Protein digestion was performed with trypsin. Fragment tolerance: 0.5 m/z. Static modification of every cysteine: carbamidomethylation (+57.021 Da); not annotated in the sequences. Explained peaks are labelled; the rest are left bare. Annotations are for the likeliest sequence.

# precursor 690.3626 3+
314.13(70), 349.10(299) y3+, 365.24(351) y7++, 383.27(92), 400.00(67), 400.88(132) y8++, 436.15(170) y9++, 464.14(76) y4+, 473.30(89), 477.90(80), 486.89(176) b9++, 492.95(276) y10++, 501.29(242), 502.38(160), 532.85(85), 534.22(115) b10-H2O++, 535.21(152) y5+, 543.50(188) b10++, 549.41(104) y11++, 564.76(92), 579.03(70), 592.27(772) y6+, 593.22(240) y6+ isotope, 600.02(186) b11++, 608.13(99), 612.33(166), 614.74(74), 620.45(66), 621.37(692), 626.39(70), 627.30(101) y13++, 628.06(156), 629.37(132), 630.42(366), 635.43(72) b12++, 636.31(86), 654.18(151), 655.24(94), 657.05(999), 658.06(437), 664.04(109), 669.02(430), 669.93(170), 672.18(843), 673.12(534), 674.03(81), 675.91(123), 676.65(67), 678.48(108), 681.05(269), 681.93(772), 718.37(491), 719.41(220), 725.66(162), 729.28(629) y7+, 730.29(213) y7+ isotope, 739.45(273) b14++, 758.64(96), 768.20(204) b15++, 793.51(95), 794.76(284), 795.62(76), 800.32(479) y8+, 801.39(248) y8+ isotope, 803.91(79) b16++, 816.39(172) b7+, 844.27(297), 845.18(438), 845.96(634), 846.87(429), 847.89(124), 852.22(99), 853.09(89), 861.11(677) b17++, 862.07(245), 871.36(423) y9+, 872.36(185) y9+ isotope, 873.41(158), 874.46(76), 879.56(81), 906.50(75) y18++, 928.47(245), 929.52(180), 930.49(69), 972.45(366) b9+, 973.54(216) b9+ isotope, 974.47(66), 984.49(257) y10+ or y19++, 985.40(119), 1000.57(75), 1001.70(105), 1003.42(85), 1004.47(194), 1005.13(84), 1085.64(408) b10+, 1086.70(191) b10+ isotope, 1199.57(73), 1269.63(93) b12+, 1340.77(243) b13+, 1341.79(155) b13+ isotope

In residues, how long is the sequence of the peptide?
The peptide is 20 residues long.

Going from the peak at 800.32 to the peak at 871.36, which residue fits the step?
Taking the difference yields 71.04, in agreement with alanine (A), residue mass 71.04.

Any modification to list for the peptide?
No, nothing to report.

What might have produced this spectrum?
TRTQTLDGVIIAAHGADSSR, probability 0.99

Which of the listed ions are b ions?
b7, b9, b10, b11, b12, b13, b14, b15, b16 and b17.

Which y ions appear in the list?
y3, y4, y5, y6, y7, y8, y9, y10, y11, y13 and y18.

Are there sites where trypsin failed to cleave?
Yes, 1: after R2.

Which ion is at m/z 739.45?
m/z 739.45 is identified as b14++, representing the first 14 residues (TRTQTLDGVIIAAH), charge 2+.